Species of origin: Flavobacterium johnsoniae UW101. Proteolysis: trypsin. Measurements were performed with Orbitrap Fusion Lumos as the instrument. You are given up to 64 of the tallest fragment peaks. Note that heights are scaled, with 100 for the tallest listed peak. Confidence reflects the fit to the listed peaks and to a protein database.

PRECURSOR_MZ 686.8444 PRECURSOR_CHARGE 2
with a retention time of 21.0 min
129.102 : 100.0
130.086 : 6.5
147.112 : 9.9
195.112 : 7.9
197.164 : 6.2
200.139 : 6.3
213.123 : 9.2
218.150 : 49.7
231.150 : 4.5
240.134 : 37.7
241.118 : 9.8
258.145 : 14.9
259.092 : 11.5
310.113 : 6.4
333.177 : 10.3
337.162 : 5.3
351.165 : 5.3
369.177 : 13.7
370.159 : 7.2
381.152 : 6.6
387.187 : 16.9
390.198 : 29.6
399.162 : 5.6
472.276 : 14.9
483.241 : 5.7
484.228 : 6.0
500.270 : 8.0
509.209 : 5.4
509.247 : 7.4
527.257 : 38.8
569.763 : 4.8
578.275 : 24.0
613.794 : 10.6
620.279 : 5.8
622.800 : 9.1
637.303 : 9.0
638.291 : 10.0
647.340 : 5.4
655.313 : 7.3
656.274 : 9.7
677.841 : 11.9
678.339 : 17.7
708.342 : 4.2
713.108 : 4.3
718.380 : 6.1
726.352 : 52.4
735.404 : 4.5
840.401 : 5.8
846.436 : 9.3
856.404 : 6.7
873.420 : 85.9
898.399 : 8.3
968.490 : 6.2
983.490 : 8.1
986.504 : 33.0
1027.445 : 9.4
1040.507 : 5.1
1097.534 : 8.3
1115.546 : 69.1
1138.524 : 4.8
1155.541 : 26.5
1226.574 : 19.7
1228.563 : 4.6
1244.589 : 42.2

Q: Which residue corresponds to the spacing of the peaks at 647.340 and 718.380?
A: The gap comes to 71.040. The residue that fits is alanine (A), residue mass 71.037.

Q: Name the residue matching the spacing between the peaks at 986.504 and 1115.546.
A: Observed difference: 129.042. Matching residue: glutamate (E). Residue mass: 129.043.

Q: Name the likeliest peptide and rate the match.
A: KEEIFAQHGDAK
Chance of being right: 99%
Next best: none close

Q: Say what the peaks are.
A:
- 129.102: y1-H2O
- 130.086: y1-NH3
- 147.112: y1
- 200.139: y2-H2O
- 218.150: y2
- 240.134: b2-H2O
- 241.118: b2-NH3
- 258.145: b2
- 259.092: EE internal
- 310.113: HGD internal
- 333.177: y3
- 337.162: AQH internal
- 369.177: b3-H2O
- 370.159: b3-NH3
- 381.152: HGDA internal
- 387.187: b3
- 390.198: y4
- 472.276: a4
- 483.241: b4-NH3
- 484.228: FAQH internal
- 500.270: b4
- 509.247: y5-H2O
- 527.257: y5
- 569.763: b10-NH3++
- 578.275: b10++
- 613.794: b11++
- 622.800: y11++
- 637.303: y6-H2O
- 638.291: y6-NH3
- 647.340: b5
- 655.313: y6
- 677.841: prec-H2O++
- 678.339: prec-NH3++
- 708.342: y7-H2O
- 718.380: b6
- 726.352: y7
- 846.436: b7
- 873.420: y8
- 968.490: y9-H2O
- 983.490: b8
- 986.504: y9
- 1040.507: b9
- 1097.534: y10-H2O
- 1115.546: y10
- 1138.524: b10-NH3
- 1155.541: b10
- 1226.574: b11
- 1244.589: y11

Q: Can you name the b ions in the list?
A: b2, b3, b4, b5, b6, b7, b8, b9, b10 and b11.

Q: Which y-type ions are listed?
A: y1, y2, y3, y4, y5, y6, y7, y8, y9, y10 and y11.